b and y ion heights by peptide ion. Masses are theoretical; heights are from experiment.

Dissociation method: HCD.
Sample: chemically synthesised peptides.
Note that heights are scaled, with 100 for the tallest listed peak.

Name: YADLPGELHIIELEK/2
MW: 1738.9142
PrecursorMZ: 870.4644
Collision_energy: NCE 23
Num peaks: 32
147.113 3 y1
235.108 4 b2
276.155 3 y2
350.135 44 b3
389.239 5 y3
463.219 23 b4
518.282 4 y4
560.271 2 b5
617.293 1 b6
631.366 5 y5
639.359 59 y11^2+
695.901 43 y12^2+
732.890 1 b13^2+
744.450 3 y6
746.336 3 b7
753.414 22 y13^2+
788.933 5 y14^2+
797.412 3 b14^2+
859.420 3 b8
881.509 8 y7
994.593 6 y8
996.479 2 b9
1109.563 5 b10
1123.636 1 y9
1180.657 7 y10
1222.647 5 b11
1277.710 100 y11
1351.689 5 b12
1390.794 1 y12
1464.773 4 b13
1505.821 4 y13
1593.816 4 b14

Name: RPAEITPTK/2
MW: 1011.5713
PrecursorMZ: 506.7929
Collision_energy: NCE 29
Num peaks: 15
147.113 36 y1
248.160 8 y2
254.161 1 b2
325.198 1 b3
334.690 8 b6^2+
345.213 65 y3
428.742 2 y8^2+
433.740 1 b8^2+
446.261 7 y4
454.241 16 b4
559.345 5 y5
567.325 19 b5
668.373 100 b6
856.477 10 y8
866.473 39 b8

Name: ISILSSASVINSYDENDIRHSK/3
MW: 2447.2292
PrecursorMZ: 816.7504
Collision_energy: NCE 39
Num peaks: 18
147.113 26 y1
201.123 100 b2
234.145 10 y2
314.207 24 b3
371.204 11 y3
527.305 22 y4
640.389 73 y5
739.337 12 y12^2+
755.416 8 y6
795.879 9 y13^2+
869.459 12 y7
998.501 35 y8
1011.480 7 y18^2+
1113.528 15 y9
1276.592 15 y10
1363.624 23 y11
1477.667 36 y12
1590.751 24 y13

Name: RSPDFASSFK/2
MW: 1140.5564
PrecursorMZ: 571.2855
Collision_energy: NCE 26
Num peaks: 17
147.113 63 y1
244.140 10 b2
294.181 53 y2
337.666 15 b6^2+
381.213 23 y3
449.719 3 y8^2+
456.220 74 b4
468.245 21 y4
539.282 8 y5
603.289 20 b5
674.326 31 b6
686.351 61 y6
761.358 37 b7
848.390 89 b8
898.430 18 y8
985.463 23 y9
995.458 100 b9

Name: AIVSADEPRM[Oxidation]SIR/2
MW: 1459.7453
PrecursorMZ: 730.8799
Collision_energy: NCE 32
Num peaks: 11
175.119 72 y1
185.128 46 b2
284.197 18 b3
388.216 72 y6^2+
452.737 100 y7^2+
557.293 15 b6
638.819 10 y11^2+
775.424 14 y6
939.489 15 b9
1177.563 11 y10
1286.641 19 b12

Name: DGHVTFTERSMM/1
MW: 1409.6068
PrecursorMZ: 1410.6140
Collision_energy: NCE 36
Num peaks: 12
310.115 100 b3
409.183 51 b4
510.231 36 b5
524.232 54 y4
653.275 9 y5
657.299 11 b6
754.322 7 y6
758.347 6 b7
887.389 9 b8
901.391 3 y7
1043.490 8 b9
1295.587 12 y11